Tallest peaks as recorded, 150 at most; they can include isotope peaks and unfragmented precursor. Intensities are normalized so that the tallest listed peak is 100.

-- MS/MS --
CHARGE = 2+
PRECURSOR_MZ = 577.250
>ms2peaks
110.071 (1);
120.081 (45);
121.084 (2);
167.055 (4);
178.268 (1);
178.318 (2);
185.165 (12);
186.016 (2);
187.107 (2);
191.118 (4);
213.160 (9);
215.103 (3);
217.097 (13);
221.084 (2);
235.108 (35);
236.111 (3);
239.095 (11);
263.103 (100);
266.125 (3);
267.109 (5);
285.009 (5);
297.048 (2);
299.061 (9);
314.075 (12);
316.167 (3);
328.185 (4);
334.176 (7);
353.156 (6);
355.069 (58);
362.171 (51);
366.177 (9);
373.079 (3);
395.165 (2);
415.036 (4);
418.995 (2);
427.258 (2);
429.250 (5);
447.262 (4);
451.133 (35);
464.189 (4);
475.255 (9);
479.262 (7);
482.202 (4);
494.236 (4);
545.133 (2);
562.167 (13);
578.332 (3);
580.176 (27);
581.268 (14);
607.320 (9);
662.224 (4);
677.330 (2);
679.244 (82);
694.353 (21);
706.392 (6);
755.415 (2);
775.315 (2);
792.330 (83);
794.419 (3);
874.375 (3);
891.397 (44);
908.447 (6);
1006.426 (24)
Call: FDVLVEHQS(ph) (near certain)
Mods: phosphorylation on S9
Formula: C48H73N12O19P
Calculated mass: 1152.4853 Da
Share of listed intensity explained: 82%
Cleavages seen: 8 of 8
Labelled peaks:
110.071	imm. H
120.081	imm. F
121.084	imm. F M+1
185.165	internal VL-CO
186.016	y1
187.107	internal DV-CO
213.160	internal VL
215.103	internal DV
235.108	a2
236.111	a2 M+1
263.103	b2
266.125	internal HQ
267.109	internal EH
297.048	y2-NH3
314.075	y2
328.185	internal DVL
334.176	a3
353.156	y3-H3PO4
362.171	b3
366.177	internal VEH
395.165	internal EHQ
427.258	internal DVLV
447.262	a4
451.133	y3
475.255	b4
479.262	internal LVEH
482.202	y4-H3PO4
494.236	internal VEHQ
562.167	y4-H2O
580.176	y4
581.268	y5-H3PO4
662.224	y5-NH3
679.244	y5
694.353	y6-H3PO4
792.330	y6
874.375	y7-NH3
891.397	y7
908.447	y8-H3PO4
1006.426	y8

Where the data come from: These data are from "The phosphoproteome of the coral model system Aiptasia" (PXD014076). The sample derives from Exaiptasia diaphana. Phosphoproteomics of the sea anemone Aiptasia comparing aposymbiotic (symbiont-free) and symbiotic anemones. The sample: material: whole anemones; extract: TiO2 phosphopeptide enrichment after high pH fractionation. Digestion: trypsin. Fragment peaks have been charge-reduced to 1+ wherever their charge could be determined.